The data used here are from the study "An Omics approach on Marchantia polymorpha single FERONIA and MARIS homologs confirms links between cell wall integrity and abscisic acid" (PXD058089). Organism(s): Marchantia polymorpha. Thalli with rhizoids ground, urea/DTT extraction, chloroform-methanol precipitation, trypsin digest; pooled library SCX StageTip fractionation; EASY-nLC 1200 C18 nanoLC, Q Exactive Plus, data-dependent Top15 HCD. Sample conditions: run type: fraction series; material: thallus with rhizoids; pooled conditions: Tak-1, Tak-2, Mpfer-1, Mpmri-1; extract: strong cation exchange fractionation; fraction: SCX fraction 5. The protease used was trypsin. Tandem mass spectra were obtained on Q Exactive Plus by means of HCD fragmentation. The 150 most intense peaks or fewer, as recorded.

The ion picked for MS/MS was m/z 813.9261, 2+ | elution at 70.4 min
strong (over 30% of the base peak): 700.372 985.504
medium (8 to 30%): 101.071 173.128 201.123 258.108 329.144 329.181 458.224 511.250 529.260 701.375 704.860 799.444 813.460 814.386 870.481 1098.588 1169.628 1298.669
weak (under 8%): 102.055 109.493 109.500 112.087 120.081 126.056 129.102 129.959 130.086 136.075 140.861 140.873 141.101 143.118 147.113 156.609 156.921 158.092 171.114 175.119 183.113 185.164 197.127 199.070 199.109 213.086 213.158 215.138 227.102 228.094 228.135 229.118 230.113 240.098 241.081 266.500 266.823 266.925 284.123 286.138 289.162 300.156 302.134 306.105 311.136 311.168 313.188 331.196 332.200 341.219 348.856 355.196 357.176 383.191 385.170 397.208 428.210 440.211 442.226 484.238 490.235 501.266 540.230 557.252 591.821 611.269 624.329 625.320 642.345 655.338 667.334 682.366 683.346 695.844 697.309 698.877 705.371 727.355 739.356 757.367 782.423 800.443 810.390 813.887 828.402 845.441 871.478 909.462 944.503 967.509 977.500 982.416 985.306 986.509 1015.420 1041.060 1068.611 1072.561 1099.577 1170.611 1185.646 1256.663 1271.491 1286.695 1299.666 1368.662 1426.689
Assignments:
175.119 y1
289.162 y2
490.235 y4
700.372 y6
799.444 y7
870.481 y8
985.504 y9
1098.588 y10
1169.628 y11
1298.669 y12
201.123 b2
329.181 b3
458.224 b4
529.260 b5
642.345 b6
757.367 b7
828.402 b8
158.092 y1-NH3
682.366 y6-H2O
683.346 y6-NH3
704.860 y13-H2O^2
183.113 b2-H2O
311.168 b3-H2O
440.211 b4-H2O
511.250 b5-H2O
624.329 b6-H2O
625.320 b6-NH3
739.356 b7-H2O
810.390 b8-H2O
909.462 b9-H2O
173.128 a2
501.266 a5
143.118 AV-CO internal
171.114 AV internal
197.127 VP internal
228.135 VQ internal
229.118 ID internal
230.113 QE-CO internal
240.098 QE-H2O internal
258.108 QE internal
286.138 DAV internal
300.156 AID internal
311.136 QEA-H2O internal
329.144 QEA internal
357.176 VQE internal
383.191 DAVP internal
428.210 VQEA internal
442.226 QEAI internal
101.071 immonium Q
102.055 immonium E
112.087 immonium R-NH3
701.375 y6 M+1
800.443 y7 M+1
871.478 y8 M+1
986.509 y9 M+1
1299.666 y12 M+1
Interpretation: TVQEAIDAVPLSNNR
Confidence in the match: firm, 99%
Modifications: none; Precursor error: +0.2 ppm; Backbone bonds with an ion: 11 of 14; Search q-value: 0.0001; Precursor neutral mass: 1625.838 Da; Order not fixed by the main ion series: T1-V2, P10-L11, S12-N13